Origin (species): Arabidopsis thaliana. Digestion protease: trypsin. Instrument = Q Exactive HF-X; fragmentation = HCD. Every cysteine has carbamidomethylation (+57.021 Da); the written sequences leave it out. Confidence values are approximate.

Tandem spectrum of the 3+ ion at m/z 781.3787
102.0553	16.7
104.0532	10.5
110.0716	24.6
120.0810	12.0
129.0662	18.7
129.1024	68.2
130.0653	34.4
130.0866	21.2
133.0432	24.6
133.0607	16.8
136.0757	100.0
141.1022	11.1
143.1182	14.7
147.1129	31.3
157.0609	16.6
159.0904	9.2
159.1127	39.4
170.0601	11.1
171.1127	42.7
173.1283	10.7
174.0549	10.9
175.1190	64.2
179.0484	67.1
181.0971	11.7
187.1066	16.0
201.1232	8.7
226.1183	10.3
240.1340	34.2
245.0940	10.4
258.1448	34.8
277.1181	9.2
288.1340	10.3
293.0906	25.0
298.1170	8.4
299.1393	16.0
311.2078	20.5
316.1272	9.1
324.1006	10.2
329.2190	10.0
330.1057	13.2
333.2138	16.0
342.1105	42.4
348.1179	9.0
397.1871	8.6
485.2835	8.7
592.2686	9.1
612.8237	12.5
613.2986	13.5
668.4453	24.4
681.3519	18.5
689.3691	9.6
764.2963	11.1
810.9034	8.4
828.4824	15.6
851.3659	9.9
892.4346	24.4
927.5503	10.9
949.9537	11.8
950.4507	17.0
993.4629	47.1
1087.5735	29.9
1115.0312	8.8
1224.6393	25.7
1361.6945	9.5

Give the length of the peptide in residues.
20 residues.

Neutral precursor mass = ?
2341.114 Da, found by subtracting 1.00728 from the m/z and multiplying the difference by 3.

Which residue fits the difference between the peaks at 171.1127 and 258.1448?
Taking the difference yields 87.0321, in agreement with serine (S), residue mass 87.0320.

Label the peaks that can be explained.
y1 +R 175.12, y6 668.45, y7 +C 828.48, y8 +V 927.55, y9 +C 1087.57, y10 +H 1224.64, y10²⁺ 612.82, y11 +H 1361.69, y11²⁺ 681.35, y13²⁺ +CV 810.90, y14²⁺ +Y 892.43, y15²⁺ +D 949.95, y16²⁺ +S 993.46, y19²⁺ +GSV 1115.03, b2 +LG 171.11, b3 +S 258.14, b3-H2O 240.13, a2 143.12, int SV-CO 159.11, int SV 187.11, int YC 324.10, imm. H 110.07, imm. C(cam) 133.04, imm. Y 136.08, y15²⁺ isotope 950.45

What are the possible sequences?
LGSVSDYCVHHCVCPVVVVR (0.99)

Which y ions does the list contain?
y1, y6, y7, y8, y9, y10, y11, y13, y14, y15, y16 and y19.

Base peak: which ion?
Peak m/z 136.0757 -> imm. Y: the immonium ion of tyrosine.